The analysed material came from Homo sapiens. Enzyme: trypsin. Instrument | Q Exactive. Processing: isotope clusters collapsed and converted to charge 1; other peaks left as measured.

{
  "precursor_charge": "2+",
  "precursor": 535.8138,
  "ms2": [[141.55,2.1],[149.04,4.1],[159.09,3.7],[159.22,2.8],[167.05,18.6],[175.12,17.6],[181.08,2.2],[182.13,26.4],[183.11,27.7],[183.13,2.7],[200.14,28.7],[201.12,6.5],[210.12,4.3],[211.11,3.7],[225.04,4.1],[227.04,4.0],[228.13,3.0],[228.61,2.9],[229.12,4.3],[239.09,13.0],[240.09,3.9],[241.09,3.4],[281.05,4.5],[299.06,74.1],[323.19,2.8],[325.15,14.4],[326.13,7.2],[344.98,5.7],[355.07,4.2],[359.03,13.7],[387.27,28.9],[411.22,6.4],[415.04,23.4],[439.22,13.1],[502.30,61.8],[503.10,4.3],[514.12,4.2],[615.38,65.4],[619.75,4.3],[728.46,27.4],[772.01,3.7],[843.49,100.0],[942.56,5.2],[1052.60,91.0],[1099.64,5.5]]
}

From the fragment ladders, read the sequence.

A precursor at m/z 535.8138 with charge 2+ means a neutral mass of 1069.613 Da.

y series from the C-terminal end, starting value H2O + H+ (19.018):
y1 175.12: +156.10 = R
y3 387.27: +212.15 = a gap, perhaps L/I + V
y4 502.30: +115.03 = D
y5 615.38: +113.08 = L/I
y6 728.46: +113.08 = L/I
y7 843.49: +115.03 = D
y8 942.56: +99.07 = V
MH+ - last y ion: 128.06 = Q

Sequence with mass gaps: QVDLLD<212.15>R. L stands for leucine or isoleucine, which have the same mass.

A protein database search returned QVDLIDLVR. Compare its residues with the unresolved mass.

212.15: LV, 212.152 by calculation
Peptide mass: 1069.613 Da (calculated).

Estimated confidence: 99%
Annotation:
175.12  y1
200.14  a2
201.12  internal-DL-CO
210.12  b2-H2O
211.11  b2-NH3
228.13  b2
229.12  internal-DL
325.15  b3-H2O
326.13  b3-NH3
387.27  y3
439.22  b4-NH3
502.30  y4
615.38  y5
728.46  y6
843.49  y7
942.56  y8